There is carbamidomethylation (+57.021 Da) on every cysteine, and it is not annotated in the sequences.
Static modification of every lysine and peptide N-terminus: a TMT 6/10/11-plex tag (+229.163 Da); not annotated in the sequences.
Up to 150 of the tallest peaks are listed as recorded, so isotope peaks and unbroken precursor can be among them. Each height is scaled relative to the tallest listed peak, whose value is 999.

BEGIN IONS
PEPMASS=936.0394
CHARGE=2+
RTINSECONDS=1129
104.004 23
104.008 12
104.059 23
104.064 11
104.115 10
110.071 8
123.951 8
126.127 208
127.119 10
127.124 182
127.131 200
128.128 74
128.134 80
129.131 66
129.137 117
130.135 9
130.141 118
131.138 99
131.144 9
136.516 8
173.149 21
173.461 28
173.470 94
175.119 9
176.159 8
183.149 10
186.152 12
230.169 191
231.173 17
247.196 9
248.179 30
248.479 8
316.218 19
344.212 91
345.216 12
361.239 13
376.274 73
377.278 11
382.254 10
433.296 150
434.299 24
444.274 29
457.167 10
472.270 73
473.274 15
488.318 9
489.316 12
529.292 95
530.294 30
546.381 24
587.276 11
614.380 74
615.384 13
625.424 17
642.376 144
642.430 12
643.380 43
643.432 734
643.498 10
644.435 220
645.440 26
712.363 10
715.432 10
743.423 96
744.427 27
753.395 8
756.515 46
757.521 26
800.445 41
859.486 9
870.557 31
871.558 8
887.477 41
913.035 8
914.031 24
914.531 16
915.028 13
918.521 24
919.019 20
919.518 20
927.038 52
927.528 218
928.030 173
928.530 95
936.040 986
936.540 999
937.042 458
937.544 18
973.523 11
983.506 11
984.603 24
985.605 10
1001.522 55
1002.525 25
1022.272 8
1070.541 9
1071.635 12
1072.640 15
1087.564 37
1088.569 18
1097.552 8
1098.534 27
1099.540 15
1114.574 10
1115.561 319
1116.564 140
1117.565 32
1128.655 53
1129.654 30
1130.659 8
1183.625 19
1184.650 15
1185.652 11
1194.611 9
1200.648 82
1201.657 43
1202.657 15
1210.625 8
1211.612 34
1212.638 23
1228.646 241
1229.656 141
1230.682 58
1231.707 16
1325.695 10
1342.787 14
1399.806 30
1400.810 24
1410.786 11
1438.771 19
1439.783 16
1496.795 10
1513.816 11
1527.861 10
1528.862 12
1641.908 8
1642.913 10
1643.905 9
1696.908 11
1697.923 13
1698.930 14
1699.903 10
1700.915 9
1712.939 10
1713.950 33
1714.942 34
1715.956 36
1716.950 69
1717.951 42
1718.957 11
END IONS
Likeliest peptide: NQGITGSNNIPLGK - 0.99
Theoretical neutral mass: 1870.0678 Da | Precursor mass error: -1.9 ppm | Intensity explained: 88% | From protein: Branchpoint-bridging protein (CTHT_0068240, G0SH06) | Residues: 5-18 | Species: Chaetomium thermophilum
Fragment matches: [(936.54, "prec(2+)+i"), (936.04, "prec(2+)"), (643.43, "y4"), (937.04, "prec(2+)+2i"), (1115.56, "b9"), (1228.65, "b10"), (644.44, "y4+i"), (927.53, "prec-NH3(2+)"), (126.13, "tag reporter"), (127.13, "tag reporter"), (230.17, "cleaved tag"), (127.12, "tag reporter"), (928.03, "prec-NH3(2+)+i"), (433.30, "y2"), (642.38, "b4"), (1229.66, "b10+i"), (1116.56, "b9+i"), (130.14, "tag reporter"), (129.14, "tag reporter"), (131.14, "tag reporter"), (743.42, "b5"), (529.29, "b3"), (928.53, "prec-NH3(2+)+2i"), (344.21, "b1"), (1200.65, "a10"), (128.13, "tag reporter"), (128.13, "tag reporter"), (614.38, "a4"), (472.27, "b2"), (376.27, "y1"), (129.13, "tag reporter"), (1001.52, "b8"), (1128.66, "y9"), (927.04, "prec-H2O(2+)"), (756.52, "y5"), (643.38, "b4+i"), (1201.66, "a10+i"), (887.48, "b7"), (800.45, "b6"), (1087.56, "a9"), (1211.61, "b10-NH3"), (1117.57, "b9+2i"), (870.56, "y6"), (530.29, "b3+i"), (1399.81, "y12"), (1129.65, "y9+i"), (444.27, "a2"), (744.43, "b5+i"), (1098.53, "b9-NH3"), (757.52, "y5+i"), (645.44, "y4+2i"), (1002.53, "b8+i"), (434.30, "y2+i"), (546.38, "y3"), (1400.81, "y12+i"), (984.60, "y7"), (1438.77, "b12"), (316.22, "a1"), (937.54, "prec(2+)+3i"), (1088.57, "a9+i"), (625.42, "y4-H2O"), (231.17, "cleaved tag+i"), (1439.78, "b12+i"), (1202.66, "a10+2i"), (1099.54, "b9-NH3+i"), (1072.64, "y8+i"), (473.27, "b2+i"), (1342.79, "y11"), (615.38, "a4+i"), (1071.64, "y8"), (345.22, "b1+i"), (1528.86, "y13+i"), (983.51, "b8-H2O"), (1410.79, "a12"), (973.52, "a8"), (377.28, "y1+i"), (1527.86, "y13"), (715.43, "a5"), (127.12, "tag reporter"), (985.61, "y7+i"), (1325.70, "b11"), (131.14, "tag reporter"), (130.14, "tag reporter"), (859.49, "a7"), (1130.66, "y9+2i"), (871.56, "y6+i"), (1210.63, "b10-H2O"), (1097.55, "b9-H2O")]

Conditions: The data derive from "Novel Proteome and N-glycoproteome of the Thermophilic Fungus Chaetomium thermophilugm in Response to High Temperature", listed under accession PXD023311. The sample under study is from Thermochaetoides thermophila. Conditions of this sample: strain: CGMCC 3.17990; material: mycelium; medium: CCM medium; time: 3 days growth; temperature: 30, 50 and 55 °C mixed in one TMT set; fraction: 17. The peptides come from proteins digested with trypsin. The mass spectrometer used was Q Exactive Plus, with HCD as the fragmentation method.